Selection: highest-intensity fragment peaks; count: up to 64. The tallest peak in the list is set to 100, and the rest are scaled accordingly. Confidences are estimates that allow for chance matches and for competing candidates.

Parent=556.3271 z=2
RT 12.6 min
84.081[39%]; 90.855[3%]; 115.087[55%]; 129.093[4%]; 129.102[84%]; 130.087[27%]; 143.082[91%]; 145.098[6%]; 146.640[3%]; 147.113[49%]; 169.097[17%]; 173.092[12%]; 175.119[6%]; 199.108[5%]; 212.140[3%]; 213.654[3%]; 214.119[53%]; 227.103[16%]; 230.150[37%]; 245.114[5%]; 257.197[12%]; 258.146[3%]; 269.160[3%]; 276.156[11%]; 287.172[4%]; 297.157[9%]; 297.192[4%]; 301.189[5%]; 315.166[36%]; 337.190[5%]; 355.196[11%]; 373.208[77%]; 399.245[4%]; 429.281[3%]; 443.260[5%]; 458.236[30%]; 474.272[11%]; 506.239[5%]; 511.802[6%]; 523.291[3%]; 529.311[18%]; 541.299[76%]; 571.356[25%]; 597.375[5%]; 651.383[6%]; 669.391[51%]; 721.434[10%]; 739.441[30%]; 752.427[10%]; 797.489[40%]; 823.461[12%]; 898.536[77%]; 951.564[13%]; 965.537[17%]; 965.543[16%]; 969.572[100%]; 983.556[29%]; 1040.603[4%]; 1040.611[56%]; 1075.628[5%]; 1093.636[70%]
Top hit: AAATKKPAPEK (prob. 99%)
Mods: none | Chemical formula: C49H86N14O15 | Calculated mass: 1110.6397 Da | Backbone bonds with an ion: 9 of 10 | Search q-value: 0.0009 | Measured neutral mass: 1110.640 Da | Order not shown by the fragments: P7-A8
Identified fragments: 969.572 y9; 143.082 b2; 129.102 y1-H2O; 898.536 y8; 373.208 y3; 541.299 y5; 1040.611 y10; 115.087 a2; 214.119 b3; 669.391 y6; 147.113 y1; 797.489 y7; 84.081 imm. K-NH3; 230.150 int(TK); 315.166 b4; 739.441 b8; 130.087 y1-NH3; 571.356 b6; 169.097 int(PA); 965.543 b10; 227.103 int(PE); 951.564 y9-H2O; 173.092 int(AT); 257.197 int(KK); 474.272 b10-H2O^2+; 276.156 y2; 355.196 y3-H2O; 721.434 b8-H2O; 297.157 b4-H2O; 651.383 b7-NH3; 511.802 y10-H2O^2+; 145.098 int(AT-CO); 199.108 int(PE-CO); 301.189 int(ATK); 443.260 b5; 399.245 y7^2+; 287.172 a4; 297.192 int(KPA); 429.281 int(ATKK); 523.291 y5-H2O; 258.146 y2-H2O; 212.140 int(TK-H2O)

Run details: The sample is from Homo sapiens. Proteolysis: trypsin. Precursors were fragmented using HCD; instrument: Q Exactive.